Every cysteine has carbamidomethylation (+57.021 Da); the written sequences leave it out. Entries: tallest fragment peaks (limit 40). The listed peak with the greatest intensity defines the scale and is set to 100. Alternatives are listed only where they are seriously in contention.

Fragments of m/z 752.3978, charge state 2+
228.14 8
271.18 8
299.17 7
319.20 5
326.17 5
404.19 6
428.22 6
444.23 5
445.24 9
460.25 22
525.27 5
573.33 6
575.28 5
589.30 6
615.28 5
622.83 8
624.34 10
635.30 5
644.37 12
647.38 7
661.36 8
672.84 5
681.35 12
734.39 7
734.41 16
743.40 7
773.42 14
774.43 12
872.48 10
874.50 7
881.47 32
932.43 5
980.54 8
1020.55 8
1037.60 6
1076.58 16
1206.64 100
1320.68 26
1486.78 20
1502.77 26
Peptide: AAVGEGFVEAIGQAGK
Reliability: 99%
Modified residues: none
Chemical formula: C66H106N18O22
Calculated mass: 1502.7729 Da
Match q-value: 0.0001
Source protein: TPM domain-containing protein (BruAb1_1799, Q57B69)
Position in protein: 175-190
Order taken from the database: V3-G4, G6-F7, G12-K16
Peaks accounted for: 460.25 -> y5, 573.33 -> y6, 644.37 -> y7, 773.42 -> y8, 872.48 -> y9, 1076.58 -> y11, 681.35 -> y14++, 299.17 -> b4, 428.22 -> b5, 622.83 -> y13-H2O++, 672.84 -> y14-NH3++, 743.40 -> precursor-H2O++
Probably mixed in: AINPEVFSSLQATK/2 at m/z 752.90, with 319.20 -> y3, 525.27 -> b5, 624.34 -> b6, 734.41 -> y7, 881.47 -> y8, 980.54 -> y9, 1206.64 -> y11, 1320.68 -> y12

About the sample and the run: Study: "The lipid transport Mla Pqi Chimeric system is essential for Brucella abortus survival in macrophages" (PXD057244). Sample source (organism): Brucella abortus. Sample conditions: material: cell lysate; extract: Strep-tag affinity pull-down of MpcA (MagStrep XT beads). Digestion: trypsin. MS/MS acquired on timsTOF Pro.